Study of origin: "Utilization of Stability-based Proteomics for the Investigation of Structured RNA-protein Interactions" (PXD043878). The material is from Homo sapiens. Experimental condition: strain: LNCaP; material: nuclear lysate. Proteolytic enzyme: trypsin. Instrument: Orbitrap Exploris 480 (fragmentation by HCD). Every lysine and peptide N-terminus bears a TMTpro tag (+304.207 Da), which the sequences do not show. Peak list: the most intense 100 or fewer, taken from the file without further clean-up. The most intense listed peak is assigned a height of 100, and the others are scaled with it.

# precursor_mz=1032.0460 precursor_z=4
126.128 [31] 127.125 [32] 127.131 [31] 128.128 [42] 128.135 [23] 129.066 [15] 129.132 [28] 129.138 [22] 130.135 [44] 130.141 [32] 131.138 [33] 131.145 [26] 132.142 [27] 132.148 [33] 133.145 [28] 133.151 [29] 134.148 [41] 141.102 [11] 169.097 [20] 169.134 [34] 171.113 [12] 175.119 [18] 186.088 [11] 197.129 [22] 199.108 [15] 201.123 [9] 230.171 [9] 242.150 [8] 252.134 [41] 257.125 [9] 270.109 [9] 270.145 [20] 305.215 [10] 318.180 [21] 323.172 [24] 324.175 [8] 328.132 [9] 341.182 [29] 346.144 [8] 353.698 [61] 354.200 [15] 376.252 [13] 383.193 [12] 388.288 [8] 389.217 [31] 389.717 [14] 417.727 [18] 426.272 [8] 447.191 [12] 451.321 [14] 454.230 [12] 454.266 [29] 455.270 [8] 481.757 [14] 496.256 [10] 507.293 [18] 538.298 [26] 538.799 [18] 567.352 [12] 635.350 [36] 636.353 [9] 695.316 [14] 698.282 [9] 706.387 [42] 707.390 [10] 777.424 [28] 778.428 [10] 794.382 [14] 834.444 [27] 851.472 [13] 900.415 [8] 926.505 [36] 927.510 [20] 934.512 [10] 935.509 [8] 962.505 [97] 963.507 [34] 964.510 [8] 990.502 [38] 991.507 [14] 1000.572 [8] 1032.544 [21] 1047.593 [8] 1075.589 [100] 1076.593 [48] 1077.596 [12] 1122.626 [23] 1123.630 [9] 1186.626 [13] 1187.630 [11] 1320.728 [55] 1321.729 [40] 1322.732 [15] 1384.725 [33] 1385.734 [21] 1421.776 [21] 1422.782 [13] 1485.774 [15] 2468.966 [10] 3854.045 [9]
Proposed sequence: AMQAAGQIPATALLPTM(ox)TPDGLAVTPTPVPVVGSQM(ox)TR (confidence 0.90)
Modifications: oxidation on M17 and oxidation on M36 | Formula: C173[13C]7H303N45[15N]2O56S3 | Calculated monoisotopic mass: 4124.1644 Da | Mass error: -2.3 ppm | Matched intensity: 76% | Bonds covered: 15 of 37 | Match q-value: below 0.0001 | Measured neutral mass: 4124.155 Da | Order taken from the database: P9-V24, P26-T27, P28-V29, P30-V31, G33-T37
Peak assignments:
175.119  y1
695.316  y6
794.382  y7
990.502  y9
1186.626  y11
1384.725  y13
1485.774  y14
376.252  b1
507.293  b2
635.350  b3
706.387  b4
777.424  b5
834.444  b6
962.505  b7
1075.589  b8
926.505  y9-CH4SO
1122.626  y11-CH4SO
1320.728  y13-CH4SO
1421.776  y14-CH4SO
934.512  a7
1047.593  a8
242.150  internal-GLA
252.134  internal-PAT-H2O
257.125  internal-AGQ
270.109  internal-PDG
270.145  internal-PAT
328.132  internal-PTM(ox)-H2O
341.182  internal-PATA
346.144  internal-PTM(ox)
383.193  internal-PDGL
447.191  internal-PTM(ox)T
454.230  internal-PDGLA
454.266  internal-PATAL
567.352  internal-PATALL
305.215  whole tag
126.128  reporter
127.125  reporter
127.131  reporter
128.128  reporter
128.135  reporter
129.132  reporter
129.138  reporter
130.135  reporter
130.141  reporter
131.138  reporter
131.145  reporter
132.142  reporter
132.148  reporter
133.145  reporter
133.151  reporter
134.148  reporter
455.270  internal-PATAL M+1
636.353  b3 M+1
707.390  b4 M+1
778.428  b5 M+1
927.510  y9-CH4SO M+1
935.509  a7 M+1
963.507  b7 M+1
964.510  b7 M+2
991.507  y9 M+1
1076.593  b8 M+1
1077.596  b8 M+2
1123.630  y11-CH4SO M+1
1187.630  y11 M+1
1321.729  y13-CH4SO M+1
1322.732  y13-CH4SO M+2
1385.734  y13 M+1
1422.782  y14-CH4SO M+1